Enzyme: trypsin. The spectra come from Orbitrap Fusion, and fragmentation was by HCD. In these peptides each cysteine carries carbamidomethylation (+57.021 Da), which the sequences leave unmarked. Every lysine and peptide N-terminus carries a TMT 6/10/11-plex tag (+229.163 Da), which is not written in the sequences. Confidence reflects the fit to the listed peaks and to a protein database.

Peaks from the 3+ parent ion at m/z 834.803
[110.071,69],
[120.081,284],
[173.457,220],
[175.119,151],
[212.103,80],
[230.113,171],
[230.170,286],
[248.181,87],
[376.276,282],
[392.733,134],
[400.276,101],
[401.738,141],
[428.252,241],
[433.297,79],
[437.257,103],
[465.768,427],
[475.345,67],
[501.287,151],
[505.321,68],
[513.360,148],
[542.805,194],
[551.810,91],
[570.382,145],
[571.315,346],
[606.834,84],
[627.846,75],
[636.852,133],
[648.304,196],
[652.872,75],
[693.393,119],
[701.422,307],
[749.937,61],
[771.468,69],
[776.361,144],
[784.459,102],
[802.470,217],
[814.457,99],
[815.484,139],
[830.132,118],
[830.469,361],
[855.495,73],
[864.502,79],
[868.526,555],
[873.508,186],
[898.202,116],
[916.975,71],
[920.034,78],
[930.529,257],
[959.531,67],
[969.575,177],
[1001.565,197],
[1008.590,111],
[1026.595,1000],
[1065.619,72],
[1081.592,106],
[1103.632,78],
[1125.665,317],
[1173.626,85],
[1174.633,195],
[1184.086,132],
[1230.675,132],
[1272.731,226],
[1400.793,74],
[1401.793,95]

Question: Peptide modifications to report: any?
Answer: Negative.

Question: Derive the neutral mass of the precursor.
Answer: 2501.387 Da, found by subtracting 1.00728 from the m/z and multiplying the difference by 3.

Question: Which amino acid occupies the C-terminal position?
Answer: It is arginine (R).

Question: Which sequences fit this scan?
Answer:
1. AVIGMTAGATGAFVGTPAEVALIR (confidence 99%)

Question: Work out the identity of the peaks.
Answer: 120.081 is F immonium | 175.119 is y1 | 212.103 is int(TAG-H2O) | 230.113 is int(TAG) | 230.170 is tag ion | 400.276 is b2 | 513.360 is b3 | 570.382 is b4 | 701.422 is b5 | 771.468 is y7 | 784.459 is b6-H2O | 802.470 is b6 | 855.495 is b7-H2O | 868.526 is y8 | 873.508 is b7 | 930.529 is b8 | 969.575 is y9 | 1001.565 is b9 | 1008.590 is y10-H2O | 1026.595 is y10 | 1125.665 is y11 | 1230.675 is b12 | 1272.731 is y12 | 1400.793 is y14 | 1401.793 is y14 13C

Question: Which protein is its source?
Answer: Mitochondrial 2-oxoglutarate/malate carrier protein (SLC25A11, Q02978), residues 123 to 146.

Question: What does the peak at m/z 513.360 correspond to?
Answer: The ion b3 gives the peak at m/z 513.360; it corresponds to the first 3 residues (AVI), charge 1+.